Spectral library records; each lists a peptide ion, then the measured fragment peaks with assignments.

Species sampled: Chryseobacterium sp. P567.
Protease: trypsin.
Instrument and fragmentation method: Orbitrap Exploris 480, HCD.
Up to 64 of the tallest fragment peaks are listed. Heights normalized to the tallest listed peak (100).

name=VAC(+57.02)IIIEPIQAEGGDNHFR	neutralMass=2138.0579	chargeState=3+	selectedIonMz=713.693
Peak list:
> 110.071: 12 = Imm-H
> 120.081: 34 = Imm-F
> 133.043: 100 = Imm-C(cam)
> 143.118: 28 = a2
> 147.113: 14
> 171.113: 23 = b2
> 172.097: 17
> 175.119: 17 = y1
> 183.149: 55
> 199.181: 42
> 200.091: 21
> 202.078: 60
> 211.144: 20
> 215.139: 16
> 227.175: 38
> 230.170: 52
> 232.075: 26
> 240.134: 46
> 243.134: 13
> 246.127: 60
> 271.129: 13
> 274.122: 32
> 279.134: 12
> 322.189: 12 = y2
> 331.144: 76 = b3
> 339.203: 34 = internal PIQ
> 345.162: 14
> 353.218: 16
> 376.276: 77
> 387.206: 17 = internal C(+57.02)II
> 391.731: 13
> 392.232: 18
> 444.227: 15 = b4
> 489.359: 37
> 491.302: 15
> 523.309: 20
> 557.239: 21 = y10-NH3²⁺
> 573.286: 36 = y4
> 578.335: 37
> 601.308: 36
> 602.444: 14
> 634.378: 12
> 670.821: 28 = y12²⁺
> 684.386: 12
> 686.405: 13
> 691.419: 18
> 694.329: 14
> 701.396: 16
> 702.398: 29
> 735.423: 34
> 745.339: 12 = y6
> 800.463: 25
> 801.465: 41
> 802.358: 63 = y7
> 807.410: 14
> 913.548: 13
> 914.551: 13
> 931.399: 39 = y8
> 954.588: 15
> 1002.438: 80 = y9
> 1034.535: 15
> 1113.472: 20 = y10-NH3
> 1130.496: 53 = y10
> 1340.633: 49 = y12
Match probability: 0.99

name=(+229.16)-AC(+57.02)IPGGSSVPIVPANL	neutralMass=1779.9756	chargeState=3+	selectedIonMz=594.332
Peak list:
> 110.071: 26
> 120.081: 97
> 132.102: 8 = y1
> 136.076: 71
> 141.102: 16
> 155.082: 9
> 169.097: 25
> 169.134: 27
> 183.149: 26
> 197.129: 30
> 202.078: 54
> 211.144: 32
> 212.103: 15 = internal PGG
> 219.149: 7
> 227.103: 9
> 229.118: 11 = y2-NH3
> 230.170: 33 = cleaved tag
> 246.145: 17 = y2
> 281.125: 8
> 283.141: 21 = internal PAN
> 284.124: 20
> 285.682: 7
> 299.136: 8 = internal PGGS
> 310.213: 22 = internal VPI
> 333.119: 7
> 336.191: 7
> 349.214: 7
> 350.147: 8
> 364.701: 7
> 369.213: 7
> 376.276: 56
> 382.717: 9
> 391.722: 19
> 397.209: 9 = y4-NH3
> 414.235: 35 = y4
> 458.281: 9
> 461.238: 35 = b2
> 481.268: 8
> 487.309: 9
> 505.318: 21
> 506.193: 8
> 523.345: 9
> 529.290: 7
> 546.328: 26 = a3
> 558.286: 9
> 570.357: 10
> 574.322: 100 = b3
> 612.332: 7
> 625.306: 9
> 630.341: 19
> 653.364: 7 = b4-H2O
> 681.767: 7
> 695.763: 13
> 728.399: 9 = b5
> 743.422: 14
> 756.372: 17
> 774.383: 9
> 782.436: 17
> 785.417: 13 = b6
> 872.451: 9 = b7
> 941.471: 33 = b8-H2O
> 959.482: 20 = b8
> 1040.544: 8 = b9-H2O
> 1058.553: 21 = b9
Match probability: 0.99

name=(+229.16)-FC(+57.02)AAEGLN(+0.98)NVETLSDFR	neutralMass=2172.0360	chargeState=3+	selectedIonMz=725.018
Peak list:
> 115.050: 4
> 120.080: 7 = Imm-F
> 136.075: 3
> 143.118: 12 = internal GL-CO
> 157.060: 4
> 158.092: 4 = y1-NH3
> 171.112: 5 = internal GL
> 175.119: 14 = y1
> 184.071: 3
> 185.055: 10
> 186.123: 4
> 187.071: 3 = internal EG
> 187.144: 5
> 201.087: 7 = internal AE
> 201.123: 4 = internal LS
> 202.078: 7
> 213.087: 3
> 229.118: 6 = internal LN(+0.98)
> 230.077: 33 = internal N(+0.98)N
> 230.170: 13 = cleaved tag
> 258.108: 4 = internal AEG
> 259.152: 3
> 269.138: 4
> 284.123: 8
> 304.656: 6
> 305.160: 9 = y2-NH3
> 322.187: 92 = y2
> 329.145: 7 = internal N(+0.98)NV
> 340.175: 7
> 343.161: 5 = internal LN(+0.98)N
> 349.243: 3 = a1
> 376.275: 6
> 377.238: 11 = b1
> 404.696: 5
> 433.206: 4
> 437.212: 6 = y3
> 446.260: 3
> 507.219: 3 = y4-NH3
> 509.273: 3 = a2
> 524.245: 16 = y4
> 537.268: 24 = b2
> 580.310: 11 = a3
> 608.305: 53 = b3
> 637.330: 14 = y5
> 651.347: 9 = a4
> 653.818: 4
> 679.342: 55 = b4
> 738.376: 43 = y6
> 780.389: 9 = a5
> 808.384: 46 = b5
> 837.412: 3 = a6
> 847.394: 6 = b6-H2O
> 849.407: 11 = y7-H2O
> 865.405: 100 = b6
> 867.417: 61 = y7
> 950.494: 11 = a7
> 960.480: 3 = b7-H2O
> 966.486: 28 = y8
> 978.489: 24 = b7
> 1080.529: 10 = y9
> 1093.517: 6 = b8
> 1178.533: 8 = y10-NH3
> 1195.556: 23 = y10
> 1207.558: 9 = b9
Match probability: 0.98